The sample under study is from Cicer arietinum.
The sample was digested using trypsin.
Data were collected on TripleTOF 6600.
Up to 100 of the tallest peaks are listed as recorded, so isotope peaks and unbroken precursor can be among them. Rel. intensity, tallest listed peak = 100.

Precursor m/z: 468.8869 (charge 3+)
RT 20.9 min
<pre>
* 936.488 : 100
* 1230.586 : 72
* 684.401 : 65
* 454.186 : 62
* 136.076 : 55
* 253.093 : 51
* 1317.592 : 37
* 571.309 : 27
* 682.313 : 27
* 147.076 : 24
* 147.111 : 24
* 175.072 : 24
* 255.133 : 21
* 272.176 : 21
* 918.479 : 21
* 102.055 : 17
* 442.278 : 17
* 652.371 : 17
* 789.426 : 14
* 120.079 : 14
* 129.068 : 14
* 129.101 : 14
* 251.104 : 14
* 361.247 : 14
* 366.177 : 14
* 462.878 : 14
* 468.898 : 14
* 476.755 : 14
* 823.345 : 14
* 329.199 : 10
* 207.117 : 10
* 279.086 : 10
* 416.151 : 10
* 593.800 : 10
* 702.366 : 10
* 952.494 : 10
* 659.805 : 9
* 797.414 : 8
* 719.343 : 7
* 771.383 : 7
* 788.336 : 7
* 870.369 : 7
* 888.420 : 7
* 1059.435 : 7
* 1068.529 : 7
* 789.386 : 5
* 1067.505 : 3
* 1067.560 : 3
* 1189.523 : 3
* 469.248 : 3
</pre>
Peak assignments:
  147.11 y1 +K
  361.25 y3 +TL
  652.37 y5 +YQ
  789.43 y6 +H
  952.49 y7 +Y
  476.76 y7^2
  1067.51 y8 +D
  1230.59 y9 +Y
  1317.59 y10 +S
  175.07 b2 +SS
  147.08 a2
  462.88 parent-H2O^3
  136.08 imm. Y
Sequences that fit:
#1 SSYDYHYQTLK | almost certain, 99%
Molecular formula: C64H89N15O21
Calculated mass: 1403.6357 Da
Precursor mass error: +2.2 ppm
Share of listed intensity explained: 33%
Bonds covered: 8 of 10
From protein: poly(A)-specific ribonuclease (LOC101514715, A0A1S2YMQ2)
Precursor neutral mass: 1403.639 Da
Order not shown by the fragments: Y7-Q8, T9-L10